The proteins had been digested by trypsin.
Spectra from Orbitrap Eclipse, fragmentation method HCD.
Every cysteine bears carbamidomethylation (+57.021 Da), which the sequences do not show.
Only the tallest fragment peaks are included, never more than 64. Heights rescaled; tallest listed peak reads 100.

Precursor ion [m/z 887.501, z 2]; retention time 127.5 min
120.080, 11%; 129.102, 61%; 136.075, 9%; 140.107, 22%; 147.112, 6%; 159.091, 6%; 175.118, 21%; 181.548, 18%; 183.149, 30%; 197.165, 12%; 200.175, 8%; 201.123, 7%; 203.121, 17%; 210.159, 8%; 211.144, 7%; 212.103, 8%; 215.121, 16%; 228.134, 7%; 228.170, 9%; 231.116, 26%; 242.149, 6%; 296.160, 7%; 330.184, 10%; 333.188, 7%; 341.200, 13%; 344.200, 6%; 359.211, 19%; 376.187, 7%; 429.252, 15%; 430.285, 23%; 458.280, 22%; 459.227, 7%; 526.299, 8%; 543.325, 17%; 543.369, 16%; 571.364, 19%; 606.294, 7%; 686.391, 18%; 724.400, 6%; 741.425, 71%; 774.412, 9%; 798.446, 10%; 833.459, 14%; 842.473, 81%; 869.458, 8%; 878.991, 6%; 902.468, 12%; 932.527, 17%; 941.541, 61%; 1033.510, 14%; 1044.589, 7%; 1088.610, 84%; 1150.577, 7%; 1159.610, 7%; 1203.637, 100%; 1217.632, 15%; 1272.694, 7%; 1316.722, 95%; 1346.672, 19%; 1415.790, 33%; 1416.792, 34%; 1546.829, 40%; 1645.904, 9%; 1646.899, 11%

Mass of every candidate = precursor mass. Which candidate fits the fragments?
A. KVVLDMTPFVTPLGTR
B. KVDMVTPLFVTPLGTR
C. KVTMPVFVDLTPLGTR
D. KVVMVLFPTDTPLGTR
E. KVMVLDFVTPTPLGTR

Which one? E, KVMVLDFVTPTPLGTR. Matched b and y fragment ions: 8 for A, 6 for B, 6 for C, 9 for D and 19 for E.

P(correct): 99%
Assigned peaks:
ion	m/z
y11+	1203.64
y12+	1316.72
y10+	1088.61
y8+	842.47
y7+	741.43
y9+	941.54
y14+	1546.83
y13+ M+1	1416.79
y13+	1415.79
int VM	231.12
a4+	430.29
b4+	458.28
y1+	175.12
b5+	571.36
b3+	359.21
b6+	686.39
b8+	932.53
int VM-CO	203.12
y5+	543.33
a5+	543.37
b7+	833.46
b3-H2O+	341.20
imm. F	120.08
y15+ M+1	1646.90
int VMV	330.18
y15+	1645.90
b2+	228.17
a2+	200.18
y5-NH3+	526.30
b2-H2O+	210.16
y3+	333.19
int MVLD	459.23
int LDF	376.19
b2-NH3+	211.14
int VT	201.12
int PTP	296.16
prec-NH3++	878.99
y7-NH3+	724.40
int MVL	344.20